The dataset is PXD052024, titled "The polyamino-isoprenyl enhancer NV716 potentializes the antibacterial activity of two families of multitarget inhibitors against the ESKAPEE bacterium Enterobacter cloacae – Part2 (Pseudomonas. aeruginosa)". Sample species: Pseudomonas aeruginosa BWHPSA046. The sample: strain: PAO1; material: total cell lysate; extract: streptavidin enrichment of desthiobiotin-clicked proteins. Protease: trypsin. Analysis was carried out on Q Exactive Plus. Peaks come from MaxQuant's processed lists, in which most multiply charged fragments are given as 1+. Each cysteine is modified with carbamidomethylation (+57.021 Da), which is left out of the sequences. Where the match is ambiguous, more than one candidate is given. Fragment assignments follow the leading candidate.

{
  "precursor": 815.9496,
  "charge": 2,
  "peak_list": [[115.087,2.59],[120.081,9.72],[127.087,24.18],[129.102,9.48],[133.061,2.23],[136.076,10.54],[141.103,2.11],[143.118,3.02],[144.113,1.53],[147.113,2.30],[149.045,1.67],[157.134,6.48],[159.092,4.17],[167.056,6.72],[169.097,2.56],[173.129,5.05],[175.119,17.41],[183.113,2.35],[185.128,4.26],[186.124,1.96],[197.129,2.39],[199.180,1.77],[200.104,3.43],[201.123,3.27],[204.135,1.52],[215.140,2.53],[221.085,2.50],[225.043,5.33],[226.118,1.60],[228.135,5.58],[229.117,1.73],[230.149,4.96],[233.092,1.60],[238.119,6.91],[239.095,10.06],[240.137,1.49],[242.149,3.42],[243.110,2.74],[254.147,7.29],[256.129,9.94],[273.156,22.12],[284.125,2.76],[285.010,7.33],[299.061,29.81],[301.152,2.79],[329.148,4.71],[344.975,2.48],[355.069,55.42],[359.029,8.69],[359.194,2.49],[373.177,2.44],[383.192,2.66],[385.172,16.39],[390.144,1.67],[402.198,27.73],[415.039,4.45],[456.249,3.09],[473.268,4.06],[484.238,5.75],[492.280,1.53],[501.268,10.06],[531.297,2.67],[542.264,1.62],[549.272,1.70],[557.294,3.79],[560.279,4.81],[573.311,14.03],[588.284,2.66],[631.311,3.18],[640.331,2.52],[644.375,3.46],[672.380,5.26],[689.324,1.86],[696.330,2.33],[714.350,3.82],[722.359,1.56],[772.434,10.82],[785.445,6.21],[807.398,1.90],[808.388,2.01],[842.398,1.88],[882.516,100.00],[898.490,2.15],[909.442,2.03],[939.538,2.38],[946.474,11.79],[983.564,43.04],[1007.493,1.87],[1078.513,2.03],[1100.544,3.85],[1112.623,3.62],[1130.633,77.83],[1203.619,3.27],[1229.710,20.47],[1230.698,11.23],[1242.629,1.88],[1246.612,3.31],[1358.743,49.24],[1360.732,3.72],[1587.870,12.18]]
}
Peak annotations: y1 +R = 175.12; y5 = 573.31; y6 +V = 672.38; y8 +PL = 882.52; y9 +T = 983.56; y10 +F = 1130.63; y11 +V = 1229.71; y12 +E = 1358.74; b2 +TK[+43.0058] = 273.16; b3 +E = 402.20; b4 +V = 501.27; y10-H2O = 1112.62; b2-NH3 = 256.13; b3-NH3 = 385.17; b4-NH3 = 484.24; b5-NH3 = 631.31; internal EV-CO = 201.12; internal QV = 228.14; internal EV = 229.12; internal NQ = 243.11; internal K[+43.0058]E = 301.15; Imm-F = 120.08
Proposed peptides:
- TK[+43.0058]EVFTPLVGNQVR, 90%
Modifications: carbamylation on K2
Molecular formula: C72H119N21O22
Error: +0.5 ppm
Explained intensity: 53%
Bond coverage: 8 of 13
Organism: Pseudomonas aeruginosa
Measured neutral mass: 1629.885 Da
Order taken from the database: T1-K2, P7-L8, G10-V13